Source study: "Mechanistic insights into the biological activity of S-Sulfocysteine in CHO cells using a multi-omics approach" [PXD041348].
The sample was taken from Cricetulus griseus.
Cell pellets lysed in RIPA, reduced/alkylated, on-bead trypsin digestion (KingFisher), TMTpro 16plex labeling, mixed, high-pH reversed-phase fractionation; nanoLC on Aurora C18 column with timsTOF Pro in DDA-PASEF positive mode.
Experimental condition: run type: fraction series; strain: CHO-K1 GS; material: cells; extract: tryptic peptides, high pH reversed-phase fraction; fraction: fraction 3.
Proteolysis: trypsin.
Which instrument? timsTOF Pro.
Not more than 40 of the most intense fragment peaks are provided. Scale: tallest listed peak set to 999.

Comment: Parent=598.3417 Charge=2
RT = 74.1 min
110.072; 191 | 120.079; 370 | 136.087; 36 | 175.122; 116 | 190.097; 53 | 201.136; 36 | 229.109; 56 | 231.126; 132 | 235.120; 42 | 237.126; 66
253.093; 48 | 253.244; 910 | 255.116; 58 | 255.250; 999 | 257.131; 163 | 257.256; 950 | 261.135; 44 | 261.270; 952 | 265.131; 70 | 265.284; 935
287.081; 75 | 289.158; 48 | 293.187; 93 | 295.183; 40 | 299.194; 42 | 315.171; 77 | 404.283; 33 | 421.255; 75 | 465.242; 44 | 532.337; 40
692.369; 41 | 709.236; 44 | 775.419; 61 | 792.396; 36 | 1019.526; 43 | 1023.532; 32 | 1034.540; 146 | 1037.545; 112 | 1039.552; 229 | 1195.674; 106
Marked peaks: 120.079: F immonium | 175.122: y1 | 1195.674: prec | 421.255: y3 | 775.419: b4 | 532.337: b2 | 792.396: y6 | 404.283: b1
Shortlist:
1) [+304.2071]-VQQDVFR, 90%
Mods: a TMTpro tag on the N-terminus | Elemental formula: C47[13C]7H87N13[15N]2O15 | Mass error: +0.6 ppm | Cleavages seen: 4 of 6 | Protein: Peroxidasin (Pxdn, G3HBI1) | Position in protein: 1281-1287 | Species: Cricetulus griseus | Observed mass: 1194.669 Da